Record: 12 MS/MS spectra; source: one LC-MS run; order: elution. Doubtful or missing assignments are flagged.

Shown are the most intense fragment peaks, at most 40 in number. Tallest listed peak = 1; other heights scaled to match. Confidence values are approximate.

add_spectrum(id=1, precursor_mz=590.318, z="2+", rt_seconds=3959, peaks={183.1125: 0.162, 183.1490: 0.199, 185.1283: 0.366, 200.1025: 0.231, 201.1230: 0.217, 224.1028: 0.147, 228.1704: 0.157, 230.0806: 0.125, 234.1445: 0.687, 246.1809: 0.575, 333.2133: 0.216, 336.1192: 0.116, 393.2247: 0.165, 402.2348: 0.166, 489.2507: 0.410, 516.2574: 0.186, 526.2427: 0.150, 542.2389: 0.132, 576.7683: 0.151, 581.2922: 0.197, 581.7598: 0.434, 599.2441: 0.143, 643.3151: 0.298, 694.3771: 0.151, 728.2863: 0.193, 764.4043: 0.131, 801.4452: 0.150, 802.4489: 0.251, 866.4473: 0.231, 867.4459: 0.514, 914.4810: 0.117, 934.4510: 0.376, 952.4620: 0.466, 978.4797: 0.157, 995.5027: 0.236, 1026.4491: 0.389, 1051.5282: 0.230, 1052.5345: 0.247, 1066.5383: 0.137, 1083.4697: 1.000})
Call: KVEELGYDVK, probability 99%
Annotation:
mz,ion
228.1704,b2
246.1809,y2
336.1192,int. GYD
581.2922,y5
694.3771,y6
934.4510,b8
952.4620,y8
1051.5282,y9
1052.5345,y9 13C

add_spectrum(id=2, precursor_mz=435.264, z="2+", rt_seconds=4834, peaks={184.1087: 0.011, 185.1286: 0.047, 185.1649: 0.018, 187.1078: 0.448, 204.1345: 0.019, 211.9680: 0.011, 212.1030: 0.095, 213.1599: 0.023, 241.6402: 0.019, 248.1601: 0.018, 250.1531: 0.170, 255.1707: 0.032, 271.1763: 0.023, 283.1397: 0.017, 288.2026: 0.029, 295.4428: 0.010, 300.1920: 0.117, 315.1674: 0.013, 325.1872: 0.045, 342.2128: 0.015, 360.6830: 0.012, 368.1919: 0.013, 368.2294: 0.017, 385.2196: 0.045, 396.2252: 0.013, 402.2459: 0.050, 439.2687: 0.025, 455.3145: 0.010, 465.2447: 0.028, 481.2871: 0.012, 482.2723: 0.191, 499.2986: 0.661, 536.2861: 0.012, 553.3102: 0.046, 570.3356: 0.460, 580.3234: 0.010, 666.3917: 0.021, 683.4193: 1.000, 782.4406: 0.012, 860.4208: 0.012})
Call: SVLAPNLR, probability 99%
Annotation:
mz,ion
184.1087,int. PN-CO
185.1286,int. LA
185.1649,int. VL-CO
187.1078,b2
212.1030,int. PN
213.1599,int. VL
241.6402,y4-NH3++
250.1531,y4++
271.1763,y2-NH3
283.1397,int. APN
288.2026,y2
300.1920,b3
325.1872,int. PNL
342.2128,y6++
385.2196,y3-NH3
396.2252,int. LAPN
402.2459,y3
481.2871,y4-H2O
482.2723,y4-NH3
499.2986,y4
553.3102,y5-NH3
570.3356,y5
666.3917,y6-NH3
683.4193,y6

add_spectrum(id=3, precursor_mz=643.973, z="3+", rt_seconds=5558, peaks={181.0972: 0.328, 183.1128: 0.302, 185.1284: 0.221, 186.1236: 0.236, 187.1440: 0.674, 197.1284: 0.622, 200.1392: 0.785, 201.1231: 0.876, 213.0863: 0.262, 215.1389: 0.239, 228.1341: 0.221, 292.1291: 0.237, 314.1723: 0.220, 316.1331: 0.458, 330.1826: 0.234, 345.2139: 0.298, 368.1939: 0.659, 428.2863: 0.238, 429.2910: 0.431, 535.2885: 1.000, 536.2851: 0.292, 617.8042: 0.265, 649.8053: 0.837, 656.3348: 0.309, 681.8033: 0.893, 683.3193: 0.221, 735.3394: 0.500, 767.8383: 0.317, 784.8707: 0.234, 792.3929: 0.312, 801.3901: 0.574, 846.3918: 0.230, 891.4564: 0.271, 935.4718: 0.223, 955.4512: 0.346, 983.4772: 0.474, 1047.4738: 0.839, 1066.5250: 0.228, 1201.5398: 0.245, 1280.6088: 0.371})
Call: VTPVGNPAM(+15.99)PMHM(+15.99)PFGSK, probability 35%; alternatively VTPVGNPAM(+15.99)PM(+15.99)HMPFGSK, probability 25%
The fragments leave the site open.
Annotation (first sequence):
mz,ion
183.1128,b2-H2O
201.1231,b2
292.1291,int. FGS
316.1331,int. PAM(+15.99)
368.1939,int. PVGN
535.2885,y5
536.2851,int. PVGNPA
649.8053,y12-CH4SO++
681.8033,y12++
983.4772,y9-CH4SO
1047.4738,y9

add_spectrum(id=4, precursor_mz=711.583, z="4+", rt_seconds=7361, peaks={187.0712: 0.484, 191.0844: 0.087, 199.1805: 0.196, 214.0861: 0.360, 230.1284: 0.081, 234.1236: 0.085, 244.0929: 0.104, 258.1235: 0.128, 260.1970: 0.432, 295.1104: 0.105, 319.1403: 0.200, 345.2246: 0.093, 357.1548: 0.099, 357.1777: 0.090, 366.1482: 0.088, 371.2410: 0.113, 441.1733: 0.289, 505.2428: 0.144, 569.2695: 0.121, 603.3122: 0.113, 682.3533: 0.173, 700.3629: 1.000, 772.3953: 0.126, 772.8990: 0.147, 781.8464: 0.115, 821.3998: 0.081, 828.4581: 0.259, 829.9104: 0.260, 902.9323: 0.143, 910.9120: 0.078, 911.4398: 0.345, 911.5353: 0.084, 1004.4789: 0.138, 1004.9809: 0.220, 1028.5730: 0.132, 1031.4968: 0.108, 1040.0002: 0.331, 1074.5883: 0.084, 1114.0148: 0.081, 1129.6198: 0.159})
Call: GEIGNFM(+15.99)AWYDYNHTTVKPGGNDIK, probability 99%
Annotation:
mz,ion
187.0712,b2
230.1284,int. AW-CO
258.1235,int. AW
260.1970,y2
295.1104,int. FM(+15.99)
319.1403,int. GNF
357.1777,b4
366.1482,int. FM(+15.99)A
441.1733,int. PGGND
603.3122,y6
682.3533,y7-H2O
700.3629,y7
772.3953,y14++
772.8990,y14++ 13C
821.3998,y15-NH3++
828.4581,y8
829.9104,y15++
902.9323,y16-NH3++
911.4398,y16++
1004.4789,y17++
1004.9809,y17++ 13C
1028.5730,y10
1040.0002,y18++
1129.6198,y11

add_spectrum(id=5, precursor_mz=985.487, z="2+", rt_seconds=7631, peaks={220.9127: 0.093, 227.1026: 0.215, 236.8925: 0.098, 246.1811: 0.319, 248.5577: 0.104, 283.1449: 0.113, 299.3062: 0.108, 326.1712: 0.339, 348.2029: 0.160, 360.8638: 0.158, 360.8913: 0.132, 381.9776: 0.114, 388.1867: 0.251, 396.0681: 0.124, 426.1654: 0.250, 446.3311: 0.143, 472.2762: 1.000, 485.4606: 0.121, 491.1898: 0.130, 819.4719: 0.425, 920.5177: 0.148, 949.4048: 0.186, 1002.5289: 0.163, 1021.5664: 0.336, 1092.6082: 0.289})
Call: (-17.03)-QIYFDNNATTPLHPEVK, probability 90%
Annotation:
mz,ion
227.1026,int. PE
246.1811,y2
326.1712,int. PEV
348.2029,int. PLH
388.1867,b3
426.1654,int. YFD
472.2762,y4
491.1898,int. FDNN
819.4719,y7
920.5177,y8
949.4048,b8
1021.5664,y9
1092.6082,y10

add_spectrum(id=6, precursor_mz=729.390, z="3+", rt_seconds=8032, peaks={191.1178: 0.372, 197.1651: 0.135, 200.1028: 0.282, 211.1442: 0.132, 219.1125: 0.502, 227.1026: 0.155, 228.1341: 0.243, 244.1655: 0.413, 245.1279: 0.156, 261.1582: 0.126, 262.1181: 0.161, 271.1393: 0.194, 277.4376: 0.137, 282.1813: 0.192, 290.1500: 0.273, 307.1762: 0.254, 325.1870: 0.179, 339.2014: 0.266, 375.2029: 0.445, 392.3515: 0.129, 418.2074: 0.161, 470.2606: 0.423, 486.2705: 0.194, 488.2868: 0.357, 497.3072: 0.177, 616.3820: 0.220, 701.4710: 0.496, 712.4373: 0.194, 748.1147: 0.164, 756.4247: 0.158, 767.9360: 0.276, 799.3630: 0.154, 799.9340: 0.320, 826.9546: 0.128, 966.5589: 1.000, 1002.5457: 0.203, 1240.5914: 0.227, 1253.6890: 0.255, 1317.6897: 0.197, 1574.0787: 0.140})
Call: FAAQVAPALGFM(+15.99)PLASKPEPK, probability 90%
Annotation:
mz,ion
191.1178,a2
219.1125,b2
244.1655,y2
271.1393,int. AAQ
282.1813,int. PAL
290.1500,b3
339.2014,int. VAPA
418.2074,b4
470.2606,y4
486.2705,int. PALGF
497.3072,int. PLASK
756.4247,y7
767.9360,y15-CH4SO++
799.9340,y15++
966.5589,y9
1253.6890,y12-CH4SO

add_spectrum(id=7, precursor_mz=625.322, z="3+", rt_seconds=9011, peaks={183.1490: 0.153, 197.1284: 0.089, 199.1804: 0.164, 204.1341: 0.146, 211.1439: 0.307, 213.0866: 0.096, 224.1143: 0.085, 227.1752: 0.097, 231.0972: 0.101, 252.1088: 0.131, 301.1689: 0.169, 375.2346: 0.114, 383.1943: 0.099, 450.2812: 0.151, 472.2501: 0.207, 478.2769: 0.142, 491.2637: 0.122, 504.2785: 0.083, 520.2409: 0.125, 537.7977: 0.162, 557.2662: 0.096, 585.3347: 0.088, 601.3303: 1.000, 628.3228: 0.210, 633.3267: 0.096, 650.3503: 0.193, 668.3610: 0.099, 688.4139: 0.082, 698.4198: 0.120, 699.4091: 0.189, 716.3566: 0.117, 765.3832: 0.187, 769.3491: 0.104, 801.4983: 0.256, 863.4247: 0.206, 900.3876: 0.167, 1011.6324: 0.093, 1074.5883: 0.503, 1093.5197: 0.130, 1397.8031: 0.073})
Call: QPVETIITEFDPETVR, probability 90%
Annotation:
mz,ion
301.1689,y5++
375.2346,y3
504.2785,y4
601.3303,y5
650.3503,b6-H2O
668.3610,b6
716.3566,y6
863.4247,y7
1093.5197,y9

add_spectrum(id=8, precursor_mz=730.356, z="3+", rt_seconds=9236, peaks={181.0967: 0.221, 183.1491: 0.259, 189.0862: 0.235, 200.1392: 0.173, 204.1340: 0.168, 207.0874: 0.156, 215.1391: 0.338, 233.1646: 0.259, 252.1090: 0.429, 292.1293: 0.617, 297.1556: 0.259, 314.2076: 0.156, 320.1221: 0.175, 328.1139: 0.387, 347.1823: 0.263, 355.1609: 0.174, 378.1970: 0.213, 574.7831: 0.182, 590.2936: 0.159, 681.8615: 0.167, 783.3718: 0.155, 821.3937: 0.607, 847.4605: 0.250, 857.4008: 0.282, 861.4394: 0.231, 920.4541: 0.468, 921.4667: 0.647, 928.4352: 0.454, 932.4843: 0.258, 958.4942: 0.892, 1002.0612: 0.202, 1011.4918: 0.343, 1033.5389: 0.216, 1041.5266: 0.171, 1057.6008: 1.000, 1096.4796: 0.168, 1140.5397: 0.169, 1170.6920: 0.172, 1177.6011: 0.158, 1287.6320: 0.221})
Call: HNIGFDVIDHLAGSSTFSSGK, probability 90%
Annotation:
mz,ion
204.1340,y2
252.1090,b2
320.1221,int. GFD
347.1823,b3-H2O
378.1970,y4
574.7831,b10++
783.3718,b7
857.4008,y9
928.4352,y10
1011.4918,b9
1041.5266,y11

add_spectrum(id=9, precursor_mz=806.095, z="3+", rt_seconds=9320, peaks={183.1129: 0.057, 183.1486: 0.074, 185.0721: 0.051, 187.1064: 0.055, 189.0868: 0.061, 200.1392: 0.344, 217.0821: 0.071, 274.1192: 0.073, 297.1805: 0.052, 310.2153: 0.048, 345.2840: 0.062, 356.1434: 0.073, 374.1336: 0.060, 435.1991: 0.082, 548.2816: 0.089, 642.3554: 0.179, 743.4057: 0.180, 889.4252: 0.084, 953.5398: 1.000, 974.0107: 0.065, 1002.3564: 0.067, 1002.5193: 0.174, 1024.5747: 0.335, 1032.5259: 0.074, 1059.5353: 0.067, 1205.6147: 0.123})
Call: STESKNELLGFSVAPLTPELAGR, probability 90%
Annotation:
mz,ion
187.1064,int. SV
189.0868,b2
217.0821,int. ES
642.3554,y6
743.4057,y7
889.4252,b8
953.5398,y9
1002.5193,b9
1024.5747,y10
1059.5353,b10

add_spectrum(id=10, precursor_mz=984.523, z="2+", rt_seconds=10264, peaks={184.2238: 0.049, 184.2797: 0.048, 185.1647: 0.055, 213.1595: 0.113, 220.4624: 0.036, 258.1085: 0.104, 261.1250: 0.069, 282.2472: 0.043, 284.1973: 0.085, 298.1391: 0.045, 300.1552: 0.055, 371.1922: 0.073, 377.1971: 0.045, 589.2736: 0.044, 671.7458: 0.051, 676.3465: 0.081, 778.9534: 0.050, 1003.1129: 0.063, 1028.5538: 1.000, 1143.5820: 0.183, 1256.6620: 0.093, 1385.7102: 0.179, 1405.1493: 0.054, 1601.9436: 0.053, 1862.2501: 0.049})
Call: LVAEGIEIDPAALGLEAMR, probability 90%
Annotation:
mz,ion
185.1647,a2
213.1595,b2
258.1085,int. AEG
284.1973,b3
300.1552,int. VAE
371.1922,int. AEGI
377.1971,y3
676.3465,y6
1028.5538,y10
1143.5820,y11
1256.6620,y12
1385.7102,y13

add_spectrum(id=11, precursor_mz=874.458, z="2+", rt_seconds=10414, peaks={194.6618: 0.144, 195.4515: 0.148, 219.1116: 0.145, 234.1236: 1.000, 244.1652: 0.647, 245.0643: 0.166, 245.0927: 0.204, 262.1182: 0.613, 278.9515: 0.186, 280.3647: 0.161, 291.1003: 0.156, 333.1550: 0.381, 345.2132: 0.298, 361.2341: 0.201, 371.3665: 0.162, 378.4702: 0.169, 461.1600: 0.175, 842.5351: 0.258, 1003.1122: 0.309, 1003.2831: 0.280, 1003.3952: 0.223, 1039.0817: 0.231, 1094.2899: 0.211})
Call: NFAETDEVLASILTPK, probability 90%
Annotation:
mz,ion
219.1116,int. FA
234.1236,a2
244.1652,y2
245.0927,b2-NH3
262.1182,b2
333.1550,b3
345.2132,y3
842.5351,y8

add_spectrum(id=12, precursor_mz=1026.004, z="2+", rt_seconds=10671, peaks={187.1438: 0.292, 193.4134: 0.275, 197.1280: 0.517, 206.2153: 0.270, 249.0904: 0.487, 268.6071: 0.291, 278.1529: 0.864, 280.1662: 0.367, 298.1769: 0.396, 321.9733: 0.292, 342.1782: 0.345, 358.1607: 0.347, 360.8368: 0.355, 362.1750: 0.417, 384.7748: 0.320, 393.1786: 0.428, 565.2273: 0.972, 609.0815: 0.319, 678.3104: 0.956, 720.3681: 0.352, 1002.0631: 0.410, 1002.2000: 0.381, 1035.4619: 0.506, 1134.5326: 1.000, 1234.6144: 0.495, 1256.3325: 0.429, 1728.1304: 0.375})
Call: ITTM(+15.99)LNQVVDEILGDDMK, probability 90%
Annotation:
mz,ion
187.1438,a2
197.1280,b2-H2O
249.0904,int. TM(+15.99)
278.1529,y2
298.1769,b3-H2O
342.1782,int. NQV
358.1607,int. DEI
362.1750,int. TM(+15.99)L
393.1786,y3
565.2273,y5
678.3104,y6
1035.4619,y9
1134.5326,y10

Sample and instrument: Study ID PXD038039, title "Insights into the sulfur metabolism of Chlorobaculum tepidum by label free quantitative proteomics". Source species: Chlorobaculum tepidum TLS. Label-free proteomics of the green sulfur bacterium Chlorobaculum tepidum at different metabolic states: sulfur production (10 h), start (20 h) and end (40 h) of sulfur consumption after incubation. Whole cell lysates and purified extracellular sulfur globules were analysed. Conditions of this sample: material: whole cell lysate; time: 40 hours post incubation. Enzymatic digestion was performed using trypsin. Fragmentation used: HCD.